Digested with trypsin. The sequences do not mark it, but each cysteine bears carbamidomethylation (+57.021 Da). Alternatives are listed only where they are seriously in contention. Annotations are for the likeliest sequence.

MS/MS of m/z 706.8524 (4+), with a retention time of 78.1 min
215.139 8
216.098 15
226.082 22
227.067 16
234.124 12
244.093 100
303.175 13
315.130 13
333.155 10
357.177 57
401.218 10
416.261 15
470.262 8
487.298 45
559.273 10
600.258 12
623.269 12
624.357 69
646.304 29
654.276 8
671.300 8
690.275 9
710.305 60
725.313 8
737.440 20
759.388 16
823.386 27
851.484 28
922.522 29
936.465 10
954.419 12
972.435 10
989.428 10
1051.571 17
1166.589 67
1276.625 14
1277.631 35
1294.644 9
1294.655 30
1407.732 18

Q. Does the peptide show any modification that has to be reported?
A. Modifications to report: none.

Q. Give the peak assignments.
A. y2 303.175, y3 416.261, y4 487.298, y5 624.357, y6 737.440, y7 851.484, y8 922.522, y9 1051.571, y10 1166.589, y11 1294.655, y12 1407.732, b2 244.093, b3 357.177, b5 600.258, b6 671.300, b9 972.435, y11-NH3 1277.631, b2-H2O 226.082, b2-NH3 227.067, b6-NH3 654.276, b7-NH3 725.313, b9-H2O 954.419, a2 216.098, int(TL) 215.139, int(NEA) 315.130, int(ANF) 333.155

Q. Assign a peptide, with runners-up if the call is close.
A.
  NELNEAAETLANFLQDEANIHAIQR (secure, 99%)

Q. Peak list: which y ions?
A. y2, y3, y4, y5, y6, y7, y8, y9, y10, y11 and y12.

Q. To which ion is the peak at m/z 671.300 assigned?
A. m/z 671.300 is identified as b6, representing the first 6 residues (NELNEA), charge 1+.